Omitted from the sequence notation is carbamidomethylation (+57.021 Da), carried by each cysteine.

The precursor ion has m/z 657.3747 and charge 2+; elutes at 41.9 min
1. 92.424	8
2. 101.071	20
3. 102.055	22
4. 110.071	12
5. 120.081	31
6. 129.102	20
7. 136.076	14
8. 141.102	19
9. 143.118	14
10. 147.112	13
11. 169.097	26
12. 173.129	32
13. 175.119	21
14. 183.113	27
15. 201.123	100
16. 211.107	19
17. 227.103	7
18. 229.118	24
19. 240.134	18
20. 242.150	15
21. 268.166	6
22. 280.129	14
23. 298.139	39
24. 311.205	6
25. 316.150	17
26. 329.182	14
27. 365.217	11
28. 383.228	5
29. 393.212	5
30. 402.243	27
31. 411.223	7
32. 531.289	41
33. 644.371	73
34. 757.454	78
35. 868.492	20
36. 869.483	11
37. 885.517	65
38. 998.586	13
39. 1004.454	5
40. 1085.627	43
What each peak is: 175.119 -> y1, 402.243 -> y3, 531.289 -> y4, 644.371 -> y5, 757.454 -> y6, 885.517 -> y7, 998.586 -> y8, 1085.627 -> y9, 229.118 -> b2, 316.150 -> b3, 868.492 -> y7-NH3, 211.107 -> b2-H2O, 298.139 -> b3-H2O, 411.223 -> b4-H2O, 102.055 -> a1, 201.123 -> a2, 242.150 -> int(LQ), 329.182 -> int(SLQ), 101.071 -> imm. Q
Likeliest peptide: EVSLQLLENLR, confident
Molecular formula: C57H100N16O19; Calculated mass: 1312.7351 Da; Error: -0.2 ppm; Explained intensity: 68%; From protein: UPF0763 protein HP_0664 (HP_0664, P64663)

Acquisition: Recorded for this sample: organism: Helicobacter pylori. Peptides were generated by digestion with trypsin.